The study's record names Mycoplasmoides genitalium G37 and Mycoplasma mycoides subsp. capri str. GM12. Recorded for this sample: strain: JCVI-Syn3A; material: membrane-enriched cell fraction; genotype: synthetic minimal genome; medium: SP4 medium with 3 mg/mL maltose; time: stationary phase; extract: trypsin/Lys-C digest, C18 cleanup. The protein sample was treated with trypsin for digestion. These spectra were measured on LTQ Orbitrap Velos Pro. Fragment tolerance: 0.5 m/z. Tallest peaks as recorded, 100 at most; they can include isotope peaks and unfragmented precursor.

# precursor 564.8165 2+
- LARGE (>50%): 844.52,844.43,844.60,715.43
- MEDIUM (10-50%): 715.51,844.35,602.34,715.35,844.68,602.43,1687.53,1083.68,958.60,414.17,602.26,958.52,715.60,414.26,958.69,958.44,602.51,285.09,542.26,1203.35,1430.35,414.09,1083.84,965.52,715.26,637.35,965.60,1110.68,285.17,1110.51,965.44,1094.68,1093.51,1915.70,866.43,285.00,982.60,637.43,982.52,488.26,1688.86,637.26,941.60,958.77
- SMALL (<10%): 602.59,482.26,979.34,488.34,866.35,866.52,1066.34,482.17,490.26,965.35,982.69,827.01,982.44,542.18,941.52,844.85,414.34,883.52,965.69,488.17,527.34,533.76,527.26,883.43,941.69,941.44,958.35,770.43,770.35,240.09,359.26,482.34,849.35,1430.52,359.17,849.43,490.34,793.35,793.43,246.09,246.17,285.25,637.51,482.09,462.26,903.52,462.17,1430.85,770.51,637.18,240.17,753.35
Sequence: [Carbamidomethyl]-LNELNELVK
Conf.: 85%
Could also be: something else [15%]
Calculated mass: 1127.6186 Da; Explained intensity: 24%; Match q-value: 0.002; Protein match: Large ribosomal subunit protein bL12 (rplL, Q6MRX7); Residues whose order the peaks leave open: none
Annotation:
mz,ion
246.09,y2+
359.26,y3+
488.26,y4+
602.34,y5+
715.43,y6+
844.52,y7+
958.60,y8+
285.09,b2+
414.17,b3+
527.34,b4+
770.43,b6+
883.52,b7+
982.60,b8+
941.60,y8-NH3+
753.35,b6-NH3+
866.43,b7-NH3+
965.52,b8-NH3+